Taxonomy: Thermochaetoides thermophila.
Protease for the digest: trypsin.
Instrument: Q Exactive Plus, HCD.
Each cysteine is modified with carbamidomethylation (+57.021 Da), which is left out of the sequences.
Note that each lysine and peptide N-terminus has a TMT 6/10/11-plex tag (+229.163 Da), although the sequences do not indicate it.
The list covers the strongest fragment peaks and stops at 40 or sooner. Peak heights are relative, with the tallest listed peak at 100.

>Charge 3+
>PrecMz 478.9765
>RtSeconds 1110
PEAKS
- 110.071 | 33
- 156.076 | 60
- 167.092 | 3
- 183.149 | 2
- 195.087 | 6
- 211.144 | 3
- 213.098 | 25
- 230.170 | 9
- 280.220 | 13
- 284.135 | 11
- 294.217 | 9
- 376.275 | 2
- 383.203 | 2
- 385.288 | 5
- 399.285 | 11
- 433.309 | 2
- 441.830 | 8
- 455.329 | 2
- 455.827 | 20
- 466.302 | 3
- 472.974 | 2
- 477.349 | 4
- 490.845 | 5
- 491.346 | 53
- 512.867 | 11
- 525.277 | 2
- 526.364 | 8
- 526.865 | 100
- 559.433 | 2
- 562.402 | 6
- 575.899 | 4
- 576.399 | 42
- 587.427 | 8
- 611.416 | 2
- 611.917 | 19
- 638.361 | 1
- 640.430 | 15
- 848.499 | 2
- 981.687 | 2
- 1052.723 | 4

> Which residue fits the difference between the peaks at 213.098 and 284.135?
A difference of 71.037 is observed; it matches alanine (A), residue mass 71.037.

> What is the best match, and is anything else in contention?
KPLIAAVAGH
ID confidence: confident, 99%

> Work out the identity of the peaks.
110.071 -> imm. H | 156.076 -> y1 | 183.149 -> internal-PL-CO | 195.087 -> y2-H2O | 211.144 -> internal-PL | 213.098 -> y2 | 230.170 -> tag ion | 284.135 -> y3 | 294.217 -> b1++ | 383.203 -> y4 | 399.285 -> b3++ | 455.827 -> b4++ | 466.302 -> internal-PLIAA | 472.974 -> precursor-H2O+++ | 491.346 -> b5++ | 525.277 -> y6 | 526.865 -> b6++ | 559.433 -> a1 | 576.399 -> b7++ | 587.427 -> b1 | 611.917 -> b8++ | 638.361 -> y7 | 640.430 -> b9++ | 848.499 -> y9 | 981.687 -> b5 | 1052.723 -> b6

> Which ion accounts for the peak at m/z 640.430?
m/z 640.430 is assigned as b9++, that is, the first 9 residues (KPLIAAVAG), charge 2+.

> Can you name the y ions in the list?
y1, y2, y3, y4, y6, y7 and y9.